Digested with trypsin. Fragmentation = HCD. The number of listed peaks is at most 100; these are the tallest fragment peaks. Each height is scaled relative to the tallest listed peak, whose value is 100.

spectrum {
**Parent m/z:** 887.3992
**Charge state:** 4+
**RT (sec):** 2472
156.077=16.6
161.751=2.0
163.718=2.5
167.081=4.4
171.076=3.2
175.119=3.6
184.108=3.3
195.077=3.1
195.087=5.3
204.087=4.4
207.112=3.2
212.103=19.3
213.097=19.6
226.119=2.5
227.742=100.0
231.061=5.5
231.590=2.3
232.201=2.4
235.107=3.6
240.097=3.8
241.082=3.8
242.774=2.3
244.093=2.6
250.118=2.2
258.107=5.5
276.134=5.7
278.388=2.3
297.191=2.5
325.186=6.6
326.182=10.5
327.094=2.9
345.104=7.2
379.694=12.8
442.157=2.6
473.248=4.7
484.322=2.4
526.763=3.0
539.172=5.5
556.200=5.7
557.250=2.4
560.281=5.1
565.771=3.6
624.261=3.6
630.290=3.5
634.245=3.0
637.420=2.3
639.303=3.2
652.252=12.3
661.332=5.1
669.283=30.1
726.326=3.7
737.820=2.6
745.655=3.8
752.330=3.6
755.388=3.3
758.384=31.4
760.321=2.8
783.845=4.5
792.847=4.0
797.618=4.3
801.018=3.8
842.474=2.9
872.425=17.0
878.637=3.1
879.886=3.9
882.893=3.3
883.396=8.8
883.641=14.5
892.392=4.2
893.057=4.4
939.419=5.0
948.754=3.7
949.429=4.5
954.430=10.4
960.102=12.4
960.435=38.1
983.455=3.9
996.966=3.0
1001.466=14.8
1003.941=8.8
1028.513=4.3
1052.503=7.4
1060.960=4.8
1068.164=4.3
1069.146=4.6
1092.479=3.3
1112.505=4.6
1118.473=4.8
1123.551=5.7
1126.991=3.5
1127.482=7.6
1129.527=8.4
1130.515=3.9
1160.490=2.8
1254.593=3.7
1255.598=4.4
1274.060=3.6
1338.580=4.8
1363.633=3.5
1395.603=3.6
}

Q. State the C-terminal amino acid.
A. H (histidine).

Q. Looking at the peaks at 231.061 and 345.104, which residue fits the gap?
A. The separation is 114.043, consistent with asparagine (N) at residue mass 114.043.

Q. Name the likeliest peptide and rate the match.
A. {"DDNPNLPPFQRPEAEAMC[Carbamidomethyl]TSFQENPTSFLGH": "high, 99%"}

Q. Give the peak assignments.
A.
y(1)	156.077
y(2)-H2O	195.087
y(2)	213.097
b(2)	231.061
int PNL	325.186
y(3)	326.182
b(3)-H2O	327.094
b(3)	345.104
y(7)++	379.694
b(4)	442.157
y(4)	473.248
b(5)-NH3	539.172
b(5)	556.200
y(5)	560.281
y(11)-NH3++	630.290
b(11)-NH3++	639.303
b(6)-NH3	652.252
y(6)	661.332
b(6)	669.283
int PFQRPE	755.388
y(7)	758.384
y(8)	872.425
prec-H2O++++	882.893
y(25)+++	960.102
y(25)+++ 13C	960.435
y(9)-H2O	983.455
y(9)	1001.466
y(28)+++	1068.164
b(19)++	1092.479
y(10)-NH3	1112.505
y(20)-NH3++	1118.473
y(20)++	1126.991
b(20)-NH3++	1127.482
y(10)	1129.527
y(12)	1363.633

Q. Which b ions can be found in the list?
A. b2, b3, b4, b5, b6 and b19.

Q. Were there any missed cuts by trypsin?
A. Zero.